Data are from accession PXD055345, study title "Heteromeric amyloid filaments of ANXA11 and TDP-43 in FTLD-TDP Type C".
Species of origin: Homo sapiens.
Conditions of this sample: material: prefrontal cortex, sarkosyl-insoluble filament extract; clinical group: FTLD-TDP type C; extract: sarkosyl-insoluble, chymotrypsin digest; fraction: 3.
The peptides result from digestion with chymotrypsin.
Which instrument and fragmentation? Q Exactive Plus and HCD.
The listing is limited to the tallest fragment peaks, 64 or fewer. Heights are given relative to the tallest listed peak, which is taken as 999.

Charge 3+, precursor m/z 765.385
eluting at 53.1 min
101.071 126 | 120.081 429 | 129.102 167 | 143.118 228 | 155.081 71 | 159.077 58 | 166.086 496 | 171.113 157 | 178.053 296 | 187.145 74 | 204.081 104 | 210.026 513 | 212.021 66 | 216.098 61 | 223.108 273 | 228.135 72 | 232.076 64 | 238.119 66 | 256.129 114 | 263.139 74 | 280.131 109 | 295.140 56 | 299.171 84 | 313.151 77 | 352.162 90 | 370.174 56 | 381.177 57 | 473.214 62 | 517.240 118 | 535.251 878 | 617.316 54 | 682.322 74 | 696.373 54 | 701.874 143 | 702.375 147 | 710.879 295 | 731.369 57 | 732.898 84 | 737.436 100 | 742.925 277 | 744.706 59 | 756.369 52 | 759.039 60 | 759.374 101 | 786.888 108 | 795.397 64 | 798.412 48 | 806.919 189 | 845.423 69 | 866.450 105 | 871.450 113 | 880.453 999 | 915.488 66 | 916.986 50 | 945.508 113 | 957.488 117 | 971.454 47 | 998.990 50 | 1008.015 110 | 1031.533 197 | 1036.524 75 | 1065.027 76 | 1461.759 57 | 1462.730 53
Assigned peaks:
| m/z | ion |
|---|---|
| 101.071 | immonium Q |
| 120.081 | immonium F |
| 143.118 | a2 |
| 155.081 | internal-PG |
| 159.077 | internal-GT |
| 166.086 | y1 |
| 171.113 | b2 |
| 216.098 | internal-QS |
| 223.108 | y2 |
| 228.135 | internal-VQ |
| 238.119 | internal-PGT-H2O |
| 256.129 | internal-PGT |
| 280.131 | y3 |
| 299.171 | b3 |
| 313.151 | internal-PGTG |
| 370.174 | internal-PGTGG |
| 381.177 | y4 |
| 517.240 | y6-H2O |
| 535.251 | y6 |
| 682.322 | y7 |
| 798.412 | b17-NH3^2+ |
| 806.919 | b17^2+ |
| 871.450 | b18-H2O^2+ |
| 880.453 | b18^2+ |
| 915.488 | b9 |
| 957.488 | b20^2+ |
| 1008.015 | b21^2+ |
| 1036.524 | b22^2+ |
| 1065.027 | b23^2+ |
Interpretation: AVQSGDKTKKPGAGDTAFPGTGGF
Confidence: fairly confident
Modifications: none
Elemental formula: C100H156N28O34
Calculated monoisotopic mass: 2293.1339 Da
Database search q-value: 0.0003
Protein: RNA-binding protein 14 (RBM14, Q96PK6)